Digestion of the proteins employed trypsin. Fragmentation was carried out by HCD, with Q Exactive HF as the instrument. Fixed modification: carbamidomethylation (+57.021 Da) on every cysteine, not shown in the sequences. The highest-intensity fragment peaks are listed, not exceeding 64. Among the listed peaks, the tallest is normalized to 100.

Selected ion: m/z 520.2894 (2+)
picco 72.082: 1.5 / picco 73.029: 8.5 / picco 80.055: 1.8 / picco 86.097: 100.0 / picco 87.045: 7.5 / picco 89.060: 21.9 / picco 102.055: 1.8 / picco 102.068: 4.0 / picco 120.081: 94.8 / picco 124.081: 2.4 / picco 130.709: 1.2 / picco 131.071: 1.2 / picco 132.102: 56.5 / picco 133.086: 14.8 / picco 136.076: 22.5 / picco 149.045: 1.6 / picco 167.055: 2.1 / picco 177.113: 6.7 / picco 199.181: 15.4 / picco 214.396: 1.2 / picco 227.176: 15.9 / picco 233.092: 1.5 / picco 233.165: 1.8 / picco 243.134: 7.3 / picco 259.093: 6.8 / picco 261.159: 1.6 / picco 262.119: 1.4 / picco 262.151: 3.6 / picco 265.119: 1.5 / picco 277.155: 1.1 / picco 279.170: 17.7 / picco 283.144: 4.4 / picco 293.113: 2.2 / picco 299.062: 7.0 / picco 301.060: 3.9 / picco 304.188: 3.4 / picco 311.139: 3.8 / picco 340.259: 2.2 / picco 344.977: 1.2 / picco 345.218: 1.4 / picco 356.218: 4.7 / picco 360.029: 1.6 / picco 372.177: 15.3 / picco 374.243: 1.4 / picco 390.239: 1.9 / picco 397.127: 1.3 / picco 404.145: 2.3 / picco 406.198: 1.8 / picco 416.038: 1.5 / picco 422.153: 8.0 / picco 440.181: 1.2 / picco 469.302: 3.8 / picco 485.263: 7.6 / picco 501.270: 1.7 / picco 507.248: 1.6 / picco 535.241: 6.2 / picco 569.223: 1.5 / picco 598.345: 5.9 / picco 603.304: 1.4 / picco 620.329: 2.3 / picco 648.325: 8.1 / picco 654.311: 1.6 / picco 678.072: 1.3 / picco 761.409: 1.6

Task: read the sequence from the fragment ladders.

The neutral mass is 1038.564 Da for the 2+ precursor at m/z 520.2894.

b series, read from the N-terminus, starting from a proton (1.007):
b2 227.176: +226.169 = possibly L/I + L/I
b3 340.259: +113.083 = L/I
b4 469.302: +129.043 = E
b5 598.345: +129.043 = E
b6 761.409: +163.064 = Y
Remainder from the last b ion to MH+ minus water: 260.15 = possibly F + L/I

Combined: [226.169]LEEY[260.15]. These steps give only the mass of each gap. Read L as L or I.

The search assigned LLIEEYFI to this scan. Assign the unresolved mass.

The gap of 226.169 is LL, calculated 226.168.
The gap of 260.15 is FI, calculated 260.152.
Peptide mass: 1038.564 Da (calculated).

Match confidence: 99%
Labelled peaks: 132.102 = y1, 279.170 = y2, 227.176 = b2, 340.259 = b3, 469.302 = b4, 598.345 = b5, 761.409 = b6, 261.159 = y2-H2O, 199.181 = a2, 243.134 = int(IE), 259.093 = int(EE), 265.119 = int(EY-CO), 283.144 = int(YF-CO), 293.113 = int(EY), 311.139 = int(YF), 356.218 = int(LIE), 372.177 = int(IEE), 404.145 = int(EEY-H2O), 422.153 = int(EEY), 440.181 = int(EYF), 485.263 = int(LIEE), 535.241 = int(IEEY), 569.223 = int(EEYF), 86.097 = imm L/I, 102.055 = imm E, 120.081 = imm F, 136.076 = imm Y